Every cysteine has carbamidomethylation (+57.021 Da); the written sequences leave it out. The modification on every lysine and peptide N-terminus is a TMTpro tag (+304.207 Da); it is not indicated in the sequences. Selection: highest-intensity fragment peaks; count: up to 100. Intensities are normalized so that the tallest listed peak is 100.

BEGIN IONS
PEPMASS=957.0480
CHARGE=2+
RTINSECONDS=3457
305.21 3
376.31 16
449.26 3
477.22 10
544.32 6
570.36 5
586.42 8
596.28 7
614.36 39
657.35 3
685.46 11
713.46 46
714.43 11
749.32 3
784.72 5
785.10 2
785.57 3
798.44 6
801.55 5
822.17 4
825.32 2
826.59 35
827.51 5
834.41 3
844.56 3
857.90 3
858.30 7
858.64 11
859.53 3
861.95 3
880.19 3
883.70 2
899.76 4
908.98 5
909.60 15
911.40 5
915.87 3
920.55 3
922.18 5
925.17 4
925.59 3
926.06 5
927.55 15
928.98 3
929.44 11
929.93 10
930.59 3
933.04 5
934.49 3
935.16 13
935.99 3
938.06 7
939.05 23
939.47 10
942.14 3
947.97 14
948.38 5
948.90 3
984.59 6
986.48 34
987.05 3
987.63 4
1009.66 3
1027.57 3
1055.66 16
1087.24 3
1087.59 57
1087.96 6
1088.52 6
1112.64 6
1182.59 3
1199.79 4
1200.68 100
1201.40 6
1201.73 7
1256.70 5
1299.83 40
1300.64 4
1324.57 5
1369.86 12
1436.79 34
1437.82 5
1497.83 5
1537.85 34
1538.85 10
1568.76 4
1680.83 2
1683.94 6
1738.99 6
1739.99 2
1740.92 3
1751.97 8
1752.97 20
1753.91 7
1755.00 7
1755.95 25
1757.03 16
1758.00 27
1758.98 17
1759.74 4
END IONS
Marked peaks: 544.32: y6 | 657.35: y7 +I | 714.43: y8 +G | 801.55: y9 +S | 858.64: y10 +G | 929.44: y11 +A | 986.48: y12 +G | 1087.59: y13 +T | 1200.68: y14 +I | 1299.83: y15 +V | 1436.79: y16 +H | 1537.85: y17 +T | 376.31: b1 +A | 477.22: b2 +T | 614.36: b3 +H | 713.46: b4 +V | 826.59: b5 +I | 927.55: b6 +T | 984.59: b7 +G | 1055.66: b8 +A | 1112.64: b9 +G | 1199.79: b10 +S | 1256.70: b11 +G | 1369.86: b12 +I | 1497.83: b14 +GA | 1568.76: b15 +A | 1738.99: b17 +VA | 596.28: b3-H2O | 909.60: b6-H2O | 449.26: a2 | 586.42: a3 | 685.46: a4 | 798.44: a5 | 1027.57: a8 | 947.97: prec-H2O²⁺ | 827.51: b5 M+1 | 859.53: y10 M+1 | 1300.64: y15 M+1 | 1437.82: y16 M+1 | 1538.85: y17 M+1 | 1739.99: b17 M+1
Sequence: ATHVITGAGSGIGAAVAR [0.99]
PTMs: only the fixed ones; Precursor error: -0.0 ppm; Explained intensity: 65%; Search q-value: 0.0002; Protein match: L-fuco-beta-pyranose dehydrogenase (KY5_5650, A0A291QGI6); Position in protein: 2-19; Residues whose order the peaks leave open: G13-A14, V16-A17

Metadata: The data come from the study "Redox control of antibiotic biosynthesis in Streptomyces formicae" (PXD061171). Sample: Streptomyces formicae. Sample details: material: whole-cell biomass; medium: SFM agar; time: 5 days growth. The protein sample was treated with trypsin for digestion. Tandem mass spectra were obtained on Orbitrap Eclipse by means of CID fragmentation. Fragments were measured at unit resolution, so match them within 0.5 m/z.